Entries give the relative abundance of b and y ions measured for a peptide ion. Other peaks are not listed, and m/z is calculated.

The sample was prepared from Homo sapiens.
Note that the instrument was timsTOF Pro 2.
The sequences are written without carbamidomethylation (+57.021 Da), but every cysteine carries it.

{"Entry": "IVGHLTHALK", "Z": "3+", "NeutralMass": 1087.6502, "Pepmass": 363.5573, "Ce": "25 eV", "data": {"213.160": [14, "b2+"],"260.197": [25, "y2+"],"331.234": [28, "y3+"],"379.719": [29, "b7++"],"407.240": [29, "b4+"],"410.245": [61, "y7++"],"415.238": [26, "b8++"],"438.756": [38, "y8++"],"468.293": [20, "y4+"],"488.290": [18, "y9++"],"569.341": [37, "y5+"],"621.372": [21, "b6+"],"682.425": [100, "y6+"],"819.484": [17, "y7+"],"829.468": [24, "b8+"],"876.505": [16, "y8+"]}}

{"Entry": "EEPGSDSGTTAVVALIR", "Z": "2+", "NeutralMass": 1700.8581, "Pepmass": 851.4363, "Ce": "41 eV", "data": {"401.287": [50, "y3+"],"472.324": [100, "y4+"],"500.199": [59, "b5+"],"571.393": [66, "y5+"],"615.226": [35, "b6+"],"670.461": [52, "y6+"],"702.258": [33, "b7+"],"741.498": [36, "y7+"],"759.279": [85, "b8+"],"842.546": [44, "y8+"],"860.327": [40, "b9+"],"943.594": [34, "y9+"],"961.375": [38, "b10+"],"1000.615": [50, "y10+"],"1032.412": [13, "b11+"],"1087.647": [36, "y11+"],"1202.674": [37, "y12+"],"1230.548": [43, "b13+"],"1289.706": [19, "y13+"],"1346.727": [7, "y14+"],"1443.780": [49, "y15+"],"1572.823": [6, "y16+"]}}

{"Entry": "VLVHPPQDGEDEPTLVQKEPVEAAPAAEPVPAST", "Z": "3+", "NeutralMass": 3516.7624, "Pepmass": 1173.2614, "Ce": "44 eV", "data": {"207.098": [100, "y2+"],"375.187": [69, "y4+"],"571.309": [56, "y6+"],"700.351": [59, "y7+"],"757.860": [45, "b14++"],"771.388": [43, "y8+"],"863.936": [63, "b16++"],"886.478": [61, "b8+"],"896.460": [55, "y18++"],"939.478": [78, "y10+"],"1010.515": [30, "y11+"],"1056.534": [73, "b19++"],"1081.552": [42, "y12+"],"1101.586": [41, "y22++"],"1154.595": [42, "b21++"],"1187.569": [70, "b11+"],"1210.595": [17, "y13+"],"1254.635": [43, "b23++"],"1290.153": [38, "b24++"],"1316.612": [35, "b12+"],"1338.679": [30, "b25++"],"1374.198": [39, "b26++"],"1406.716": [23, "y15+"],"1409.717": [48, "b27++"],"1474.238": [58, "b28++"],"1535.759": [46, "y16+"],"1572.298": [64, "b30++"]}}

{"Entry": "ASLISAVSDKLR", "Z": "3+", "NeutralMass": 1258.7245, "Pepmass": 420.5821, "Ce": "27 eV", "data": {"359.216": [35, "y6++"],"394.735": [70, "y7++"],"416.298": [49, "y3+"],"438.251": [66, "y8++"],"472.277": [32, "b5+"],"494.793": [100, "y9++"],"531.325": [45, "y4+"],"551.335": [63, "y10++"],"618.357": [100, "y5+"],"717.425": [35, "y6+"],"788.462": [45, "y7+"],"875.495": [89, "y8+"],"988.579": [9, "y9+"]}}

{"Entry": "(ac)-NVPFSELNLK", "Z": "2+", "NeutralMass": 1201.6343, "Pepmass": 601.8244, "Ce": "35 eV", "data": {"374.240": [27, "y3+"],"487.324": [15, "y4+"],"716.325": [75, "b6+"],"829.409": [100, "b7+"],"943.452": [84, "b8+"]}}

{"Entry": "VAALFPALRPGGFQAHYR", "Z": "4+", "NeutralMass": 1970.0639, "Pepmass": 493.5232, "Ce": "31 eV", "data": {"238.124": [33, "y3++"],"242.150": [23, "b3+"],"338.182": [20, "y2+"],"475.241": [22, "y3+"],"516.754": [14, "y9++"],"546.278": [24, "y4+"],"594.805": [39, "y10++"],"649.374": [18, "b13++"],"651.347": [20, "y11++"],"674.337": [11, "y5+"],"686.865": [95, "y12++"],"735.392": [100, "y13++"],"808.926": [25, "y14++"],"821.405": [23, "y6+"],"865.468": [21, "y15++"],"935.448": [7, "y8+"],"1032.501": [17, "y9+"],"1301.686": [15, "y11+"]}}

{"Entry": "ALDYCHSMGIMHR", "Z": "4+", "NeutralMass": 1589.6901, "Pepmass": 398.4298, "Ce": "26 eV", "data": {"300.155": [95, "b3+"],"312.178": [66, "y2+"],"443.218": [54, "y3+"],"484.731": [51, "y8++"],"556.302": [69, "y4+"],"564.747": [90, "y9++"],"613.324": [59, "y5+"],"646.278": [98, "y10++"],"703.792": [100, "y11++"],"744.364": [44, "y6+"],"831.396": [62, "y7+"],"968.455": [18, "y8+"]}}

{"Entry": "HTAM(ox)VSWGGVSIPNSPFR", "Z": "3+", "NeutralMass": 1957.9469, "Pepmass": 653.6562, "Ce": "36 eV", "data": {"359.188": [33, "y6++"],"415.187": [18, "b7++"],"415.730": [19, "y7++"],"419.240": [8, "y3+"],"443.697": [37, "b8++"],"457.186": [16, "b4+"],"459.246": [9, "y8++"],"472.208": [21, "b9++"],"506.272": [15, "y4+"],"556.255": [19, "b5+"],"565.258": [23, "b11++"],"620.315": [19, "y5+"],"643.287": [24, "b6+"],"702.357": [12, "y13++"],"717.368": [100, "y6+"],"829.366": [9, "b7+"],"830.452": [31, "y7+"],"886.388": [16, "b8+"],"917.484": [45, "y8+"],"943.409": [24, "b9+"],"1016.552": [11, "y9+"],"1042.478": [7, "b10+"],"1073.574": [4, "y10+"],"1129.510": [10, "b11+"],"1130.595": [13, "y11+"]}}

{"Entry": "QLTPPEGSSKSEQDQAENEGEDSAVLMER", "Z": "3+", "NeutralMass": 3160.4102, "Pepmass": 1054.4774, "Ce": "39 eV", "data": {"304.162": [35, "y2+"],"435.202": [97, "y3+"],"548.286": [83, "y4+"],"920.451": [64, "y8+"],"1049.493": [85, "y9+"],"1056.969": [54, "b20++"],"1112.558": [45, "b11+"],"1235.557": [89, "y11+"],"1248.543": [100, "y23++"],"1410.117": [81, "y26++"]}}

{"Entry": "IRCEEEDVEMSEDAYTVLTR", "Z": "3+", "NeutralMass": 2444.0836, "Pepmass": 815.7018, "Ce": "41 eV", "data": {"270.192": [21, "b2+"],"276.167": [28, "y2+"],"389.251": [36, "y3+"],"409.179": [33, "b6++"],"466.693": [79, "b7++"],"488.319": [33, "y4+"],"516.227": [35, "b8++"],"534.272": [36, "y9++"],"559.266": [17, "b4+"],"577.788": [33, "y10++"],"580.748": [30, "b9++"],"589.367": [70, "y5+"],"643.308": [47, "y11++"],"646.268": [30, "b10++"],"688.308": [24, "b5+"],"689.784": [38, "b11++"],"707.830": [51, "y12++"],"752.430": [100, "y6+"],"754.306": [42, "b12++"],"811.819": [7, "b13++"],"817.351": [43, "b6+"],"823.467": [51, "y7+"],"847.338": [31, "b14++"],"932.378": [58, "b7+"],"938.494": [74, "y8+"],"979.393": [25, "b16++"],"1008.441": [19, "y17++"],"1031.446": [46, "b8+"],"1067.537": [16, "y9+"],"1154.569": [33, "y10+"],"1160.489": [38, "b9+"],"1285.609": [12, "y11+"],"1291.529": [22, "b10+"],"1378.561": [38, "b11+"]}}